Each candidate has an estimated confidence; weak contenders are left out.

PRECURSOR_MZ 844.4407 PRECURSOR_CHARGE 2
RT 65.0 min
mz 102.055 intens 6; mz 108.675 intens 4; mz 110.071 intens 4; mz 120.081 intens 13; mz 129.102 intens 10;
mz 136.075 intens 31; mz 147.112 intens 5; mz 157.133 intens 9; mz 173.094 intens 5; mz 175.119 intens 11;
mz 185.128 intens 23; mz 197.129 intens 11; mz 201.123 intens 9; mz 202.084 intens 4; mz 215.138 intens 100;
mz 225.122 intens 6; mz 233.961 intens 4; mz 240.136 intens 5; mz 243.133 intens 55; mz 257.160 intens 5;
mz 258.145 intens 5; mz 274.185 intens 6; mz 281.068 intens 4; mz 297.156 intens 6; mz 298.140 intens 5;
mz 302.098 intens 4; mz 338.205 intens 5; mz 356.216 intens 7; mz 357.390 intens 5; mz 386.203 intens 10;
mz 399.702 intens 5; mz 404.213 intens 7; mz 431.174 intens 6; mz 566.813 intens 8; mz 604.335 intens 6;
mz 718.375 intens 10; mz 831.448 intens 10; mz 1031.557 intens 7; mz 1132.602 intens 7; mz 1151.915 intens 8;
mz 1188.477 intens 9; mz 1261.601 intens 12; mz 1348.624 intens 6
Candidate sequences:
1. EIIADDSILNSIEQK (confidence 99%)
Precursor neutral mass: 1686.867 Da
Residues whose order the peaks leave open: E1-I2, A4-D6, S7-I8, S11-I12, E13-Q14
Ions assigned:
ion	m/z
a_2	215.138
b_2	243.133
int(IA)	185.128
y_1-H2O	129.102
y_6	718.375
y_7	831.448
y_3-H2O	386.203
int(SI)	201.123
int(IA-CO)	157.133
y_3	404.213
y_9	1031.557
b_3	356.216
b_2-H2O	225.122
a_1	102.055
int(DDSI)	431.174
y_5	604.335
y_2-H2O	257.160
y_2-NH3	258.145
y_1	147.112
b_3-H2O	338.205
int(ADD)	302.098

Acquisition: Experimental condition: material: cell pellet. Digested with trypsin. Instrument of acquisition: Q Exactive.